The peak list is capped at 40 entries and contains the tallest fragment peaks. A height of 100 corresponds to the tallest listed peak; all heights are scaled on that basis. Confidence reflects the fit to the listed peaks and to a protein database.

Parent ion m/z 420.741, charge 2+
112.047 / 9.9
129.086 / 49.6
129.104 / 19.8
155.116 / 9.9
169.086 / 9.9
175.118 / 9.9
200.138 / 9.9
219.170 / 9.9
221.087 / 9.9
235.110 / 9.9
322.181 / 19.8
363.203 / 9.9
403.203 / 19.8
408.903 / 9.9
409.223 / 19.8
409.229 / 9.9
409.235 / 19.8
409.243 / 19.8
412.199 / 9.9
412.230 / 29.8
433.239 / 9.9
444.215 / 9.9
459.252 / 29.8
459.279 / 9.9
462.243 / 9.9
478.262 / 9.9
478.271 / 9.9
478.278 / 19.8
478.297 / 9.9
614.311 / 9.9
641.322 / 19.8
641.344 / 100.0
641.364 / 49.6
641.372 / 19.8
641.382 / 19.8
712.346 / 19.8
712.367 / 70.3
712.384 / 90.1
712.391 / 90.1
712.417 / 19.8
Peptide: KAYGVFR (high)
Modified residues: none | Explained intensity: 33% | Bond coverage: 5 of 6 | Protein: malate dehydrogenase (NADP(+)) (NADP-mdh, Q9FNS5) | Protein positions: 45-51 | Protein's organism: Chlamydomonas reinhardtii | Observed mass: 839.467 Da | Stretches of unproven order: G4-V5
Peaks accounted for: {"y1+": 175.118, "b2+": 200.138, "y2+": 322.181, "b3+": 363.203, "b4-NH3+": 403.203, "precursor-NH3++": 412.230, "y4+": 478.278, "y5+": 641.344, "y6+": 712.384}

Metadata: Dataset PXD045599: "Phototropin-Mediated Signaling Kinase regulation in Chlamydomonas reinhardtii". Organism(s): Chlamydomonas reinhardtii. Digestion: trypsin. The mass spectrometer was TripleTOF 5600.